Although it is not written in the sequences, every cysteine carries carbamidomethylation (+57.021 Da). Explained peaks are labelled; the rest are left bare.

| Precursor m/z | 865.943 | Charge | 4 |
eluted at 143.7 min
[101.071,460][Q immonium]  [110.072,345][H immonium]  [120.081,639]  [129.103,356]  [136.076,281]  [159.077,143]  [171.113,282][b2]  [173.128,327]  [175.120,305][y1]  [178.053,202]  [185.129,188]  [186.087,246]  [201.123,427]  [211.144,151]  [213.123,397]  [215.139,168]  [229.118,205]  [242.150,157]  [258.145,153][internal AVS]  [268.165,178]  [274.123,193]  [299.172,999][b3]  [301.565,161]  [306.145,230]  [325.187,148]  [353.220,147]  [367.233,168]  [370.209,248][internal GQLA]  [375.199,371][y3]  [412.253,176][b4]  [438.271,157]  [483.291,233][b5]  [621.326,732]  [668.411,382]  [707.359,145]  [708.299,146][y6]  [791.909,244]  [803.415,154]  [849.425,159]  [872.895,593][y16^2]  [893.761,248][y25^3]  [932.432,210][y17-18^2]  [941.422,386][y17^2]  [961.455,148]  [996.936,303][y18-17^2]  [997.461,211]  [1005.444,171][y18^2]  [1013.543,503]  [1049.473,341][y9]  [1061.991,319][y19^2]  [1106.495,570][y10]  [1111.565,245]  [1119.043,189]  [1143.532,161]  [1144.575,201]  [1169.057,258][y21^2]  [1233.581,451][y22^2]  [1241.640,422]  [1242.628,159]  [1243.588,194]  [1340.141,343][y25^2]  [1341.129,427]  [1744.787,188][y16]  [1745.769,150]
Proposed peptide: LGQLAVSLGGVETLLQHPATMTHGPMIMSDAER, 99%
Share of listed intensity explained: 45%; Bond coverage: 16 of 32; From protein: plant cystathionine gamma-synthase (DPMN_106854, A0A9D4K5P1); Observed mass: 3459.743 Da

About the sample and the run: Origin (species): Dreissena rostriformis bugensis. Recorded for this sample: material: digestive gland. The proteins underwent trypsin digestion. Acquisition was done on Q Exactive HF-X.